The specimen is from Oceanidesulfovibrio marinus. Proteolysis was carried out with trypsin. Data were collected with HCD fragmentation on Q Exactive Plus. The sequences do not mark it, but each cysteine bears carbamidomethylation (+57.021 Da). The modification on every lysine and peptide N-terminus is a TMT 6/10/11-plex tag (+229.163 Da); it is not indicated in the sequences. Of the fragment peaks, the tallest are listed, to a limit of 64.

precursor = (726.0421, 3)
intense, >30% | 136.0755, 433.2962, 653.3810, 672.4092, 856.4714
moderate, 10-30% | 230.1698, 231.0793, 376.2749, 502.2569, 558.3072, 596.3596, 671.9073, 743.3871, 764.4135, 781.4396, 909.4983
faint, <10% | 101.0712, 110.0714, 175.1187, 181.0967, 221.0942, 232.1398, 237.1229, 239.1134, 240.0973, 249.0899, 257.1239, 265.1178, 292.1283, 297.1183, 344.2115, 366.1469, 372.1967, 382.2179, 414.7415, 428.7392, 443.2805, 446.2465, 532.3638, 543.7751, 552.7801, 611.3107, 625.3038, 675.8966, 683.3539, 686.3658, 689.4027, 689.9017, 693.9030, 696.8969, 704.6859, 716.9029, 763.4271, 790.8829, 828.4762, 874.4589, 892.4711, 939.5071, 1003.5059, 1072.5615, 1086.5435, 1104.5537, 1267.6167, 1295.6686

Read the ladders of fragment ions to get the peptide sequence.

The neutral mass is 2175.104 Da for the 3+ precursor at m/z 726.0421.

y series, read from the C-terminus, beginning at water plus a proton (19.018):
y1 376.2749: +357.2571 = K(+229.16)
y2 433.2962: +57.0213 = G
y3 596.3596: +163.0634 = Y
y4 653.3810: +57.0214 = G
y5 781.4396: +128.0586 = Q
y6 909.4983: +128.0587 = Q
y7 1072.5615: +163.0632 = Y
Subtracting the last y ion from MH+: 1103.55 = a stretch that the mass alone does not identify

b ladder from the N-terminus, baseline proton = 1.007:
b1 344.2115: +343.2042 = N with the terminal +229.16
b2 443.2805: +99.0690 = V
b3 558.3072: +115.0267 = D
b4 686.3658: +128.0586 = Q
b5 743.3871: +57.0213 = G
b6 856.4714: +113.0843 = L/I
b7 1003.5059: +147.0345 = M(+15.99)
b8 1104.5537: +101.0478 = T
b9 1267.6167: +163.0630 = Y

The matched peptide reads NVDQGIM[+15.9949]TYQQGYGK and has a calculated mass of 2175.104 Da. These steps cannot tell L from I.

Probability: 99%
Peak annotations: 376.2749 -> y1; 433.2962 -> y2; 596.3596 -> y3; 653.3810 -> y4; 781.4396 -> y5; 909.4983 -> y6; 1072.5615 -> y7; 344.2115 -> b1; 443.2805 -> b2; 558.3072 -> b3; 686.3658 -> b4; 743.3871 -> b5; 856.4714 -> b6; 1003.5059 -> b7; 1104.5537 -> b8; 1267.6167 -> b9; 764.4135 -> y5-NH3; 892.4711 -> y6-NH3; 939.5071 -> b7-CH4SO; 1086.5435 -> b8-H2O; 828.4762 -> a6; 221.0942 -> internal M[+15.9949]T-CO; 231.0793 -> internal M[+15.9949]T-H2O; 237.1229 -> internal TY-CO; 249.0899 -> internal M[+15.9949]T; 257.1239 -> internal QQ; 265.1178 -> internal TY; 292.1283 -> internal YQ; 101.0712 -> Q immonium; 136.0755 -> Y immonium; 230.1698 -> cleaved tag